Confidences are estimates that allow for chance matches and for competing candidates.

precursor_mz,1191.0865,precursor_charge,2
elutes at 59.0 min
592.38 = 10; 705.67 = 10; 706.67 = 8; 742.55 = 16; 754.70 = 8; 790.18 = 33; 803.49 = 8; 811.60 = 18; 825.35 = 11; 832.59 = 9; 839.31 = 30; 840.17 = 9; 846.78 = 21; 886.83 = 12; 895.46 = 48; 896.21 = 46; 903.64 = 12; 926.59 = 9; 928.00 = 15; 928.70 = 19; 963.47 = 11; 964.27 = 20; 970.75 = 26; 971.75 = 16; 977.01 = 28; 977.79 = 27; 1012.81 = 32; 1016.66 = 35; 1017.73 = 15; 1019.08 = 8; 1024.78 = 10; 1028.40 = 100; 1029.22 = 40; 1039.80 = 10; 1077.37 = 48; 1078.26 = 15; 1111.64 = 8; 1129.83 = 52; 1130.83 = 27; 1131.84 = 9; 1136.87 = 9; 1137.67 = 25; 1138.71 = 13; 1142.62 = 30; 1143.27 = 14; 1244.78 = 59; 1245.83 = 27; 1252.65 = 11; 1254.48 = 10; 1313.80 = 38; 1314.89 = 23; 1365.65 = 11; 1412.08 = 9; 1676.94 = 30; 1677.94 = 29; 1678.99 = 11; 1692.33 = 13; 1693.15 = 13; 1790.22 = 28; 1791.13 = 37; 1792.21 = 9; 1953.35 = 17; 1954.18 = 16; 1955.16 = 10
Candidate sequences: {"LPSPPGPQELLDS[Phospho]PPALYAEPL": "highly likely"}
Mods: phosphorylation on S13; Elemental formula: C107H166N23O36P; Theoretical neutral mass: 2380.1603 Da; Matched intensity: 34%; Source protein: Docking protein 1 (DOK1, Q99704)
Interpreted peaks: y5 (592.38), b9 (903.64), y9 (970.75), y9 M+1 (971.75), b10 (1016.66), b10 M+1 (1017.73), y10-H3PO4 (1039.80), b11 (1129.83), b11 M+1 (1130.83), y10 (1137.67), y10 M+1 (1138.71), b12 (1244.78), b12 M+1 (1245.83), y11 (1252.65), b13-H3PO4 (1313.80), b13-H3PO4 M+1 (1314.89), y12 (1365.65), b16 (1676.94), b16 M+1 (1677.94)

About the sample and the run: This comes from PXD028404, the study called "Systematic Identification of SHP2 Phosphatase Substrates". The biological material was derived from Homo sapiens. Recorded for this sample: strain: HEK293 SHP2 knockout; material: cells; genotype: wild-type SHP2; treatment: EGF. Digestion of the proteins employed trypsin. The mass spectrometer used was LTQ Orbitrap Velos, with CID as the fragmentation method. Fragment tolerance: 0.5 m/z.